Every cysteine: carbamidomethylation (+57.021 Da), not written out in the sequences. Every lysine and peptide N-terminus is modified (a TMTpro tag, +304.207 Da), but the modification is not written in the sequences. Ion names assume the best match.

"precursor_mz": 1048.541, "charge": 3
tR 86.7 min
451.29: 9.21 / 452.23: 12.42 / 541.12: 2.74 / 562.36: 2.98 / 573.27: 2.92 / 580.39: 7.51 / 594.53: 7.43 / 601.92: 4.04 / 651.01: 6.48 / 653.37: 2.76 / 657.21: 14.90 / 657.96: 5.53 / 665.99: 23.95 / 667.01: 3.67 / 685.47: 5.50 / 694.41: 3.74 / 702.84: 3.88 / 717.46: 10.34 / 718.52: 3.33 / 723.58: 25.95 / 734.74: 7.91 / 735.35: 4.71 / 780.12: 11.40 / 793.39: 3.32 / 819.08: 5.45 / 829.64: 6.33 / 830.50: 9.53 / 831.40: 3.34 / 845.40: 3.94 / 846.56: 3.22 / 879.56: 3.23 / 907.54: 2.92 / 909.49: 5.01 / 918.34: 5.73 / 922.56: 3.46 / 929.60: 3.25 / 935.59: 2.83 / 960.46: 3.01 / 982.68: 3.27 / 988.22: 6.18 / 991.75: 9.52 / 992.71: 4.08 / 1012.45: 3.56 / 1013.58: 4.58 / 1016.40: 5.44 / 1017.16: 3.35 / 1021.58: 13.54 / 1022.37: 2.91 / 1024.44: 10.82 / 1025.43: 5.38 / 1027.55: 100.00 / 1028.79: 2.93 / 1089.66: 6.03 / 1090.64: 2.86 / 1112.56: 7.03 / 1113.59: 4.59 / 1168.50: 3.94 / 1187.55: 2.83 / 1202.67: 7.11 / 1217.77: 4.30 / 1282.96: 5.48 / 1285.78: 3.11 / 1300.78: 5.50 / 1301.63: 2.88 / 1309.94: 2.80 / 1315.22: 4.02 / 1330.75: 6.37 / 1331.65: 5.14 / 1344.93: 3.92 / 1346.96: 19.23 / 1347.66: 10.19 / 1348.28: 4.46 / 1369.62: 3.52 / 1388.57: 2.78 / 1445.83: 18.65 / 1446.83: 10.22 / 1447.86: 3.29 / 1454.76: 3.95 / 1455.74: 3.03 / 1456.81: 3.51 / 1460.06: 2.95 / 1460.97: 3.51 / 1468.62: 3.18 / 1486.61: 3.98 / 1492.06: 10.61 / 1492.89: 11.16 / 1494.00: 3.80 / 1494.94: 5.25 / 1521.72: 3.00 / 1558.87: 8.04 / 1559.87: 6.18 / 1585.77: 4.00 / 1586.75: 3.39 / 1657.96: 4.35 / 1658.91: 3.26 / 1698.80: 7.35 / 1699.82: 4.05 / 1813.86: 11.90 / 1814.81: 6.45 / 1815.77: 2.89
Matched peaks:
y1 451.29
b1 452.23
y2-H2O 562.36
y2 580.39
y8++ 665.99
y3 717.46
y3 13C 718.52
y9++ 723.58
y10++ 780.12
b11++ 793.39
y11++ 829.64
y4 830.50
y4 13C 831.40
b5 909.49
y13++ 922.56
y5 929.60
b6 1024.44
b6 13C 1025.43
b15++ 1027.55
y6 1089.66
y6 13C 1090.64
b7 1187.55
y7 1202.67
y8 1330.75
y8 13C 1331.65
y20++ or b20++ 1346.96
b9-H2O 1369.62
y9 1445.83
y9 13C 1446.83
b10 1486.61
y10 1558.87
y10 13C 1559.87
b11 1585.77
b11 13C 1586.75
y11 1657.96
y11 13C 1658.91
b12 1698.80
b12 13C 1699.82
b13 1813.86
b13 13C 1814.81
Match: M[Oxidation]PCAEDYLSVVLN[Deamidated]QLCVLHEK
How sure: 90%
Lower-ranked matches: MP[Oxidation]CAEDYLSVVLN[Deamidated]QLCVLHEK, 10%
Formula: C125[13C]14H225N29[15N]4O42S3; Monoisotopic mass: 3142.5998 Da; Matched intensity: 58%; Bond coverage: 16 of 20; From protein: Albumin (ALB, P02768); Position in protein: 470-490; Species: Homo sapiens; Neutral mass: 3142.601 Da

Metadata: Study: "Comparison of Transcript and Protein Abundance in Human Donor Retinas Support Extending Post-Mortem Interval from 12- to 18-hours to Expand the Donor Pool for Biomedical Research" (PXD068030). organism=Homo sapiens. Experimental condition: material: retina (macular punch inferior to fovea); mixed in multiplex: post-mortem interval 12 h and 18 h, 7 donors; fraction: high pH fraction 27% acetonitrile. Enzymatic digestion was performed using trypsin. The spectra come from Orbitrap Eclipse, and fragmentation was by CID. Fragment tolerance: 0.5 m/z.